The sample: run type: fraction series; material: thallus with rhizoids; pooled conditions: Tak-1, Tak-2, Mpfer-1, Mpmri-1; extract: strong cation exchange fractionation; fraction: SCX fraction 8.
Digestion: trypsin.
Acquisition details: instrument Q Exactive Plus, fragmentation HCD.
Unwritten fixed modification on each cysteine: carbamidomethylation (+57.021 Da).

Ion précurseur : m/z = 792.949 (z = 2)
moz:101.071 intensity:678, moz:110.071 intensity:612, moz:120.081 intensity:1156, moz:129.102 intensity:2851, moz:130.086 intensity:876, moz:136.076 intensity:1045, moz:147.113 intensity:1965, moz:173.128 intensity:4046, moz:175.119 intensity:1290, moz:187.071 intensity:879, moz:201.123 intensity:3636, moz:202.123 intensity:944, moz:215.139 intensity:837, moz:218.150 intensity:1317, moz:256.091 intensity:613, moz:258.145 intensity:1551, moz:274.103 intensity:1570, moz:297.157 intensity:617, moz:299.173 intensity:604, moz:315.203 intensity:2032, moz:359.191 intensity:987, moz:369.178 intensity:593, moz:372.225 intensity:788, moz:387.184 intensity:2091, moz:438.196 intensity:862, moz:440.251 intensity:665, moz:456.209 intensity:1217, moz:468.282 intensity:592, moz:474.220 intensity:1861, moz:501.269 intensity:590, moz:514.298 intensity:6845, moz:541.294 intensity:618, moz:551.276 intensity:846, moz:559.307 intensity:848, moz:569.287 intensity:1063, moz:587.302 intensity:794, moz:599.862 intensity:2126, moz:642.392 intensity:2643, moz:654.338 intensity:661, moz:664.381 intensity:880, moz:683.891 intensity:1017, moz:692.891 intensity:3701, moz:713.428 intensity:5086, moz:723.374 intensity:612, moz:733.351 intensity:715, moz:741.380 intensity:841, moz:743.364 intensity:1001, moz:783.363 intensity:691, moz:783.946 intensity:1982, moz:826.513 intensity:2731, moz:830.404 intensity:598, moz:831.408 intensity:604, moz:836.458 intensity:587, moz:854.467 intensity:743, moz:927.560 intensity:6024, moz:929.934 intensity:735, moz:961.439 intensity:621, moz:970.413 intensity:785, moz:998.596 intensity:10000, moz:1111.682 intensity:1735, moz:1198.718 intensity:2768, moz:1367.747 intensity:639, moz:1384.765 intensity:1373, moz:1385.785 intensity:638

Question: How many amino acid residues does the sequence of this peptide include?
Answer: Number of residues: 16.

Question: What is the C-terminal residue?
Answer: It is lysine (K).

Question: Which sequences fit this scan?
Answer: SLGESIATIAKPAQAK - 0.99

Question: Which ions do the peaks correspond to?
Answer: immonium Q 101.071; y1-H2O 129.102; y1-NH3 130.086; y1 147.113; a2 173.128; int GE 187.071; b2 201.123; int TI 215.139; y2 218.150; int GES-H2O 256.091; b3 258.145; int GES 274.103; int PAQ 297.157; a4 359.191; b4-H2O 369.178; b4 387.184; b5-H2O 456.209; b5 474.220; y5 514.298; a6 559.307; b6-H2O 569.287; b6 587.302; y12++ 599.862; y6 642.392; y13++ 664.381; y14-H2O++ 683.891; y14++ 692.891; y7 713.428; b8-H2O 741.380; prec-H2O++ 783.946; y8 826.513; b9-H2O 854.467; y9 927.560; y10 998.596; y11 1111.682; y12 1198.718; b14 1367.747; y14 1384.765

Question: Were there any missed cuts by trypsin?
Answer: Zero missed sites.